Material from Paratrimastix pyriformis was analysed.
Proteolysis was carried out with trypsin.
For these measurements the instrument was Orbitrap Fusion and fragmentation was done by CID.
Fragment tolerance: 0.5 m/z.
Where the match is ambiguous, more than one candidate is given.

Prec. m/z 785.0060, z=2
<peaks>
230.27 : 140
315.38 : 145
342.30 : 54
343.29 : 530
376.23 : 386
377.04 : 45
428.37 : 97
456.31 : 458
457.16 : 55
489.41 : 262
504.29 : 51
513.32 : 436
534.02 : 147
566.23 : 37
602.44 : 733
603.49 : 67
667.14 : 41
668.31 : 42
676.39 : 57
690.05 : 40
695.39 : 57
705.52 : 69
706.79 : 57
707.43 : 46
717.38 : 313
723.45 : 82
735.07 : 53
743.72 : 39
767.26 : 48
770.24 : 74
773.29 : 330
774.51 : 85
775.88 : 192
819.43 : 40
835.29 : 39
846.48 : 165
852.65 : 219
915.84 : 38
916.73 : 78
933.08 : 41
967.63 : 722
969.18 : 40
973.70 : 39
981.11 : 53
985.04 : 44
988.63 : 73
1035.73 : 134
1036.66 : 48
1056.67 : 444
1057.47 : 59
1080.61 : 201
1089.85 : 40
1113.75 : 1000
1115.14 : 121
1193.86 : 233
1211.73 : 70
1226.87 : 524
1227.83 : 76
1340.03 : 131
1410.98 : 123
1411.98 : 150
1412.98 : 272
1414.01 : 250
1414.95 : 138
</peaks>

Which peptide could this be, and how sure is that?
(tmt)-LLGPLEDILK(tmt)
Match probability: 0.99

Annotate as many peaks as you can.
315.38 -> a1, 343.29 -> b1, 376.23 -> y1, 377.04 -> y1 13C, 428.37 -> a2, 456.31 -> b2, 457.16 -> b2 13C, 489.41 -> y2, 513.32 -> b3, 602.44 -> y3, 603.49 -> y3 13C, 705.52 -> b5-H2O, 717.38 -> y4, 723.45 -> b5, 775.88 -> precursor-H2O^2+, 846.48 -> y5, 852.65 -> b6, 967.63 -> b7, 1056.67 -> y7, 1080.61 -> b8, 1113.75 -> y8, 1193.86 -> b9, 1226.87 -> y9, 1227.83 -> y9 13C

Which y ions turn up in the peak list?
y1, y2, y3, y4, y5, y7, y8 and y9.

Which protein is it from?
cAMP-dependent protein kinase type I regulatory subunit (PAPYR_9210, A0ABQ8UAK6), residues 373 to 382.